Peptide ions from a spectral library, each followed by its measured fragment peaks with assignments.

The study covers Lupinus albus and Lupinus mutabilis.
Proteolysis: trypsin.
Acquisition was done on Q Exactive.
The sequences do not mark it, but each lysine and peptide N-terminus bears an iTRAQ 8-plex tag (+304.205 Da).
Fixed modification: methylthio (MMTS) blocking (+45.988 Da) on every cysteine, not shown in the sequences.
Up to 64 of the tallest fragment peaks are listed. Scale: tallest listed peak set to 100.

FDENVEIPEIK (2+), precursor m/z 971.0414
102.058 2
136.079 1
139.088 11
141.109 8
143.105 16
145.106 21
147.112 8
149.119 9
157.100 4
159.100 5
161.113 3
163.113 4
165.120 1
188.127 4
201.186 35
203.186 9
205.193 18
209.708 1
215.123 1
219.196 28
221.196 7
223.203 13
227.104 9
233.135 2
240.565 1
305.211 14 intact tag
340.188 5 internal EIP
424.285 5 a1+
451.310 43
564.401 20 y2+
567.307 53 b2+
572.314 12
696.349 16 b3+
771.406 5
790.496 100 y4+
810.393 37 b4+
881.474 9
903.582 14 y5+
909.460 33 b5+
962.036 18 prec-H2O++
1010.506 7 a6+
1021.481 5 b6-NH3+
1032.622 10 y6+
1038.502 85 b6+
1133.571 7 b7-H2O+
1151.587 93 b7+
1245.722 5 y8+
1374.783 11 y9+
1377.678 12 b9+
1489.784 14
1618.854 5
1636.871 44
1722.882 9
1796.960 6
Confidence: confident, 99%

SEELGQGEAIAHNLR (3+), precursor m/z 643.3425
102.059 37
129.086 17
130.062 12
136.078 17
141.091 16
143.104 27
145.107 27
147.107 15
157.117 12
159.097 14
161.113 14
163.110 16
169.069 12
175.122 15 y1+
186.090 37
187.086 18
191.108 33
197.129 12
201.170 51
203.184 15
215.132 11
219.196 42
221.194 14
223.170 15
270.136 19
298.115 13
305.198 34
315.132 12 internal QGE
337.729 11
402.249 16 y3+
406.260 11
451.318 100
503.263 24
508.339 18
521.288 24 b2+
524.793 14
539.307 40 y4+
551.295 11
560.295 12
564.403 46
610.344 67 y5+
621.361 19
637.339 16 prec-H2O+++
650.330 87 b3+
675.434 26
689.376 14
692.460 26
706.401 32 y6-NH3+
723.427 40 y6+
763.411 38 b4+
788.445 11
794.467 46 y7+
805.449 18
820.432 31 b5+
862.493 14
923.506 17 y8+
948.497 17 b6+
980.527 51 y9+
1005.509 14 b7+
1076.583 13
1119.591 28
1134.564 12 b8+
1165.607 14 y11+
1205.586 11 b9+
Confidence: confident, 99%

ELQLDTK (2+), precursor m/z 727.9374
101.074 3
130.079 3
136.078 3
139.089 9
141.099 13
143.106 30
145.106 38
147.112 13
149.119 7
159.097 8
161.113 12
163.112 17
165.120 6
171.115 2
173.131 3
175.121 14
188.122 7
201.182 64
203.176 18
205.193 4
219.196 45
221.196 9
223.203 4
227.105 2
233.134 3
242.153 2
305.213 25 intact tag
318.096 9
334.184 3
390.299 8
401.218 15
404.283 7
418.296 44
431.182 5
434.257 34 b1+
451.318 27 y1+
520.774 12
547.342 13 b2+
550.383 6
552.365 18 y2+
624.331 7
637.383 6
647.392 4
660.360 5
667.395 6 y3+
675.398 18 b3+
718.925 13 prec-H2O++
752.412 10
780.470 8 y4+
903.513 18 b5+
922.515 11
932.492 5
961.481 7
1021.599 15
1040.539 100
1132.626 10
1147.617 5
1150.654 42
1153.615 18
1234.649 6
1236.670 16
1292.734 9
1310.739 12
Confidence: confident, 99%